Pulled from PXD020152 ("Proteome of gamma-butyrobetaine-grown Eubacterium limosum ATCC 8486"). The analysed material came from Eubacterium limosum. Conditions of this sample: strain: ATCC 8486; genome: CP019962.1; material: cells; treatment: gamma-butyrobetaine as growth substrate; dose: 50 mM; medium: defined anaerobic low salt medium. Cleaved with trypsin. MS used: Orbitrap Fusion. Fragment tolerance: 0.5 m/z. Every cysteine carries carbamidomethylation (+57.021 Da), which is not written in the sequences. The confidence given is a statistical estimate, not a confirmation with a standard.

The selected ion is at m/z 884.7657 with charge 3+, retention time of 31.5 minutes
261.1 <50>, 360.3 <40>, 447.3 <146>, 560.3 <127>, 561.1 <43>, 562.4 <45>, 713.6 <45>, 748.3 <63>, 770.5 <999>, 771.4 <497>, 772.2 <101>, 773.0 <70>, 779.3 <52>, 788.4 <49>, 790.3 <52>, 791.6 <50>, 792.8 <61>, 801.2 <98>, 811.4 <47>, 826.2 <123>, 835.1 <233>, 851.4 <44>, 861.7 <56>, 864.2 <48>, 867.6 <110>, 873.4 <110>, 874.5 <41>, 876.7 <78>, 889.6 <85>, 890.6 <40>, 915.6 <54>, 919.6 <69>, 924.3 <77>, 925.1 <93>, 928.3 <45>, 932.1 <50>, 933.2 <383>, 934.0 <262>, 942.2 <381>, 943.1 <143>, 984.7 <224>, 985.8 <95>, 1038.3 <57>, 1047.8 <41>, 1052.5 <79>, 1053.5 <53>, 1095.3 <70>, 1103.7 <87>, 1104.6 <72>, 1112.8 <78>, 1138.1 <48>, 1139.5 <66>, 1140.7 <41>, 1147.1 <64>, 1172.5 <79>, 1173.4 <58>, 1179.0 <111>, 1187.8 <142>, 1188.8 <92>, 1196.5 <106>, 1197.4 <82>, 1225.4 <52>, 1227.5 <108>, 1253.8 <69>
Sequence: TCGDKLDVYSGNDDQTLPILSVGGK
Confidence: secure, 99%
Elemental formula: C112H182N30O42S
Intensity explained: 64%
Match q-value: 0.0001
Observed mass: 2651.275 Da
Fragment assignments:
261.1,y(3)+
360.3,y(4)+
447.3,y(5)+
560.3,y(6)+
770.5,y(8)+
984.7,y(10)+
1112.8,y(11)+
801.2,y(16)++
932.1,y(18)++
562.4,b(5)+
790.3,b(7)+
1052.5,b(9)+
1139.5,b(10)+
1196.5,b(11)+
835.1,b(15)++
942.2,b(17)++
1103.7,b(20)++
1147.1,b(21)++
1253.8,b(24)++
873.4,y(17)-H2O++
933.2,b(17)-H2O++
1138.1,b(21)-H2O++
826.2,b(15)-H2O++ or b(15)-NH3++
1187.8,b(22)-H2O++ or y(23)-NH3++
561.1,y(6)+ M+1
771.4,y(8)+ M+1
985.8,y(10)+ M+1
1053.5,b(9)+ M+1
1197.4,b(11)+ M+1